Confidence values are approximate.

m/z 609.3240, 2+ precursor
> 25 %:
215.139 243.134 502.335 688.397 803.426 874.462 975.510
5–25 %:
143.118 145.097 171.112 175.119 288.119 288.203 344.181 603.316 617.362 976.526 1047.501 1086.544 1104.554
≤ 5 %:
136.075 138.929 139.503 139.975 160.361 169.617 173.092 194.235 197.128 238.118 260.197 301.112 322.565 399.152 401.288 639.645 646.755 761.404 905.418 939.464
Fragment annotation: 175.12 y_1+ +R, 288.20 y_2+ +L, 401.29 y_3+ +L, 502.34 y_4+ +T, 617.36 y_5+ +D, 688.40 y_6+ +A, 803.43 y_7+ +D, 874.46 y_8+ +A, 975.51 y_9+ +T, 1104.55 y_10+ +E, 243.13 b_2+ +IE, 344.18 b_3+ +T, 1086.54 y_10-H2O+, 215.14 a_2+, 145.10 int. TA-CO, 173.09 int. TA, 288.12 int. TAD
Best hit: IETADADTLLR
How sure: firm
PTMs: none
Monoisotopic mass: 1216.6299 Da
Mass error: +2.9 ppm
Bonds covered: 10 of 10
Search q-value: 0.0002
Source protein: DUF4351 domain-containing protein (THSYN_25030, A0A2K8UEC7)
Location: 302-312
Taxon: Candidatus Thiodictyon
Measured neutral mass: 1216.633 Da

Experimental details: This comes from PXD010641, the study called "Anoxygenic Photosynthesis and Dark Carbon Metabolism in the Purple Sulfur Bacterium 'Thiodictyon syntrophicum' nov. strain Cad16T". The specimen is from Candidatus Thiodictyon syntrophicum str. Cad16. Sample details: strain: Cad16T; genome: GCA_002813775.1; material: cells from in situ dialysis bag culture; medium: autotrophic Pfennig's medium II; setting: Lake Cadagno chemocline, in situ. Proteins were cut into peptides with trypsin. Fragmentation was carried out by HCD, with Q Exactive as the instrument.